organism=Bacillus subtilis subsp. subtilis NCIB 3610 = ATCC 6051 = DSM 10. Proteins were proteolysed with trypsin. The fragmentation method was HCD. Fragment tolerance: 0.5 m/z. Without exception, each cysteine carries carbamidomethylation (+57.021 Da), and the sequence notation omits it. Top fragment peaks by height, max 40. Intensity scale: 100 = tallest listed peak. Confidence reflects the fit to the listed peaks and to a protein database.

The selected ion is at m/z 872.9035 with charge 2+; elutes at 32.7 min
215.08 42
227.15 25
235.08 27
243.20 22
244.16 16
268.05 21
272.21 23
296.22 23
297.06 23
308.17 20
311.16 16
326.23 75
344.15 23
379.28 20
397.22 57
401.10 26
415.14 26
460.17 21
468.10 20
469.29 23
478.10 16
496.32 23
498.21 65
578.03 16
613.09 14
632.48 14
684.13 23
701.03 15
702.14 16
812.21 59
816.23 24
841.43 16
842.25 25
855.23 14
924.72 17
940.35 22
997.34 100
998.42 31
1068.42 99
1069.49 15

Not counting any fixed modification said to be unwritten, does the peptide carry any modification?
Modifications to report: none.

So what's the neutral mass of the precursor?
The calculation (m/z − 1.00728) × 2 returns 1743.792 Da.

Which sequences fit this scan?
ELTAVYAGQGAADCYR - secure

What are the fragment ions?
mz,ion
997.34,y9
1068.42,y10
326.23,b3-H2O
498.21,y3
812.21,y7
397.22,b4-H2O
215.08,a2
998.42,y9+i
415.14,b4
496.32,b5-H2O
344.15,b3
684.13,y5
243.20,b2
940.35,y8
1069.49,y10+i
613.09,y4